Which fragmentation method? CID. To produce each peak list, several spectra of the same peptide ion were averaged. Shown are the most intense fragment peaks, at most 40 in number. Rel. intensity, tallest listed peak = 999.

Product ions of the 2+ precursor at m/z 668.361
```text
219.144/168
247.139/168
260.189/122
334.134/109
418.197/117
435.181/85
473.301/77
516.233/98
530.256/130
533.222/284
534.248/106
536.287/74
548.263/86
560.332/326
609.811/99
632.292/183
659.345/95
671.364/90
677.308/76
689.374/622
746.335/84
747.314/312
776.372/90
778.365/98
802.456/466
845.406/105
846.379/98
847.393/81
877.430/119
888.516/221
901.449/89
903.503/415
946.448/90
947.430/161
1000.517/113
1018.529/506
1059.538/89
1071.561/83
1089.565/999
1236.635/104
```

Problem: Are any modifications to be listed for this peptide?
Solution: No modifications to list.

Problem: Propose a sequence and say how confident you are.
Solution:
1. VFADTLESGGVIK	confident, 99%

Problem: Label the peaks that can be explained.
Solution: {"y11": 1089.565, "y7": 689.374, "y10": 1018.529, "y8": 802.456, "y9": 903.503, "y6": 560.332, "b2": 247.139, "a2": 219.144, "y10-H2O": 1000.517, "internal FAD": 334.134, "b5": 534.248, "y12": 1236.635, "y12-H2O(2+)": 609.811, "b5-H2O": 516.233, "prec-H2O(2+)": 659.345, "b7": 776.372, "y7-H2O": 671.364, "internal FADT": 435.181, "y11-H2O": 1071.561, "y5": 473.301}

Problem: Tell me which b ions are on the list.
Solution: b2, b5 and b7.

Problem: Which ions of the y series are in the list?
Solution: y5, y6, y7, y8, y9, y10, y11 and y12.